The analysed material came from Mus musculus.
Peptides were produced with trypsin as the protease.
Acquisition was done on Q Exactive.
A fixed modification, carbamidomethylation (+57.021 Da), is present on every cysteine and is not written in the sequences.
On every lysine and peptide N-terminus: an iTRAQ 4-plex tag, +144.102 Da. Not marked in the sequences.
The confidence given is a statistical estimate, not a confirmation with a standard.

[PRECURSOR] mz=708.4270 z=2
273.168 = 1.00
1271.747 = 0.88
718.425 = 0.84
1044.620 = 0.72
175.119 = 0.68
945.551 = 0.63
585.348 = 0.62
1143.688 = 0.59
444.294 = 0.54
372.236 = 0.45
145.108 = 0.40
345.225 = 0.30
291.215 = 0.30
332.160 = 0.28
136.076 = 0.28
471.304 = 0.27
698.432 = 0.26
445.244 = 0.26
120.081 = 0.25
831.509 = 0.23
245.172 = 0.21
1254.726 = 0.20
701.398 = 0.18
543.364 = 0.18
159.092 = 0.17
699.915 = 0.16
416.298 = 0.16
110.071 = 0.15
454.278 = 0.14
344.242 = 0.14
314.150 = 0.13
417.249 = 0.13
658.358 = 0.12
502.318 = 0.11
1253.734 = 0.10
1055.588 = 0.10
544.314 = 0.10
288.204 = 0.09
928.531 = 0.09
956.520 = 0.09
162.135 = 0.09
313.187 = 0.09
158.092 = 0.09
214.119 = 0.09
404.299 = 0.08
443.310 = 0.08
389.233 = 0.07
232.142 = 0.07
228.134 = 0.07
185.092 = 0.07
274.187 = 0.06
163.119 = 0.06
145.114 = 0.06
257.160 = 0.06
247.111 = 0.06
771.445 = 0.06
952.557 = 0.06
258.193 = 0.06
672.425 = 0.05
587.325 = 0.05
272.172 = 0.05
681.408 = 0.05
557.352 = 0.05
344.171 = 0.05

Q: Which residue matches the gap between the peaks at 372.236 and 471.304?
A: The gap comes to 99.068. The residue that fits is valine (V), residue mass 99.068.

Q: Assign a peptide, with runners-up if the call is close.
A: QVVNIPSFIVR, very high

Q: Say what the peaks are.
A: [(120.081, "imm(F)"), (145.108, "tag ion"), (158.092, "y1-NH3"), (175.119, "y1"), (185.092, "int. PS"), (214.119, "int. VN"), (228.134, "int. NI"), (245.172, "a1"), (257.160, "y2-NH3"), (273.168, "b1"), (274.187, "y2"), (313.187, "int. VVN"), (314.150, "int. PSF-H2O"), (332.160, "int. PSF"), (344.242, "a2"), (372.236, "b2"), (443.310, "a3"), (445.244, "int. IPSF"), (454.278, "b3-NH3"), (471.304, "b3"), (544.314, "int. PSFIV"), (557.352, "a4"), (585.348, "b4"), (681.408, "b5-NH3"), (698.432, "b5"), (699.915, "precursor-NH3++"), (701.398, "y6-NH3"), (718.425, "y6"), (831.509, "y7"), (928.531, "y8-NH3"), (945.551, "y8"), (1044.620, "y9"), (1143.688, "y10")]

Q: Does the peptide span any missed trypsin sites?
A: None were missed.

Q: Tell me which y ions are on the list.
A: y1, y2, y6, y7, y8, y9 and y10.